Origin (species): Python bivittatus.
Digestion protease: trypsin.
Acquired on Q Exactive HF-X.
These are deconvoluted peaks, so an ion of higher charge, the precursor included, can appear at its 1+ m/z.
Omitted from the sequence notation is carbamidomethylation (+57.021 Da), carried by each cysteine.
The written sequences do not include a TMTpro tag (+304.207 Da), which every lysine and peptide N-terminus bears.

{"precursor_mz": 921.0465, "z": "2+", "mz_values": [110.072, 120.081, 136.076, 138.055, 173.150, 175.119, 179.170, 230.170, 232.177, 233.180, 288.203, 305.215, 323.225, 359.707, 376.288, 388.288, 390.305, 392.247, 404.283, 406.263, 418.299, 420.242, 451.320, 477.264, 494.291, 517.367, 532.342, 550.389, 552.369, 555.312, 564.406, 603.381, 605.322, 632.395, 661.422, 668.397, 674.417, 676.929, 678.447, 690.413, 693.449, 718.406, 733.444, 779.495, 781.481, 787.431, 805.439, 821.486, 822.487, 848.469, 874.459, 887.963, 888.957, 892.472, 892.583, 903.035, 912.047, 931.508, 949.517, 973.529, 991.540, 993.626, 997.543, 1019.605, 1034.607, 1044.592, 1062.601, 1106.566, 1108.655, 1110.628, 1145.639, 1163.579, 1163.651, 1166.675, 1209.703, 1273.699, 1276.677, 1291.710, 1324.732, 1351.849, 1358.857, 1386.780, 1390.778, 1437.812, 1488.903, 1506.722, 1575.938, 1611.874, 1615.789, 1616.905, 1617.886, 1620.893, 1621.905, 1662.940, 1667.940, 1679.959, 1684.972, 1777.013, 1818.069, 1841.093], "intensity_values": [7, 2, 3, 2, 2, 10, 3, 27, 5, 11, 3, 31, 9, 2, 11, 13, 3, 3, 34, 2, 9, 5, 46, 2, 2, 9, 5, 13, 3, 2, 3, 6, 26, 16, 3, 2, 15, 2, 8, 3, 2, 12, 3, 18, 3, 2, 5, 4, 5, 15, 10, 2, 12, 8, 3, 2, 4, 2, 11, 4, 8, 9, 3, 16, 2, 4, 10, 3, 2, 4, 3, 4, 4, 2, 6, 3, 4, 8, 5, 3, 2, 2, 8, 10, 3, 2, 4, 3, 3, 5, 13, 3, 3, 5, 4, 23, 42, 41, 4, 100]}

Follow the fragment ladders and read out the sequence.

Precursor (2+) at m/z 921.0465: neutral mass 1840.078 Da.

We read the y series from the C-terminus, starting from water plus a proton (19.018):
y1 451.320: +432.302 = K(+304.21)
y2 550.389: +99.069 = V
y3 678.447: +128.058 = Q
y4 779.495: +101.048 = T
y5 892.583: +113.088 = L/I
y6 993.626: +101.043 = T
y7 1108.655: +115.029 = D
y8 1209.703: +101.048 = T
y9 1324.732: +115.029 = D
y10 1437.812: +113.080 = L/I
The whole peptide (MH+) lies 403.27 above the last y ion, matching V with the terminal +304.21

b series read N-terminus first; origin at a proton (1.007):
b1 404.283: +403.276 = V with the terminal +304.21
b2 517.367: +113.084 = L/I
b3 632.395: +115.028 = D
b4 733.444: +101.049 = T
b5 848.469: +115.025 = D
b6 949.517: +101.048 = T
b7 1062.601: +113.084 = L/I
b8 1163.651: +101.050 = T
b9 1291.710: +128.059 = Q
b10 1390.778: +99.068 = V
How far from the last b ion to MH+ minus water? 432.30 = K(+304.21)

The matching sequence is VLDTDTITQVK, which has a calculated mass of 1840.080 Da. These steps cannot tell L from I.

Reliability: 99%
Labelled peaks:
1841.093 prec
451.320 y1
404.283 b1
305.215 whole tag
779.495 y4
632.395 b3
848.469 b5
550.389 y2
376.288 a1
949.517 b6
1062.601 b7
1437.812 y10
993.626 y6
517.367 b2
1390.778 b10
1291.710 b9
678.447 y3
1209.703 y8
1324.732 y9
1163.651 b8
1044.592 b7-H2O
912.047 prec-H2O 2+
1145.639 b8-H2O
892.583 y5
661.422 y3-NH3
733.444 b4
1273.699 b9-H2O
931.508 b6-H2O
1034.607 a7
1108.655 y7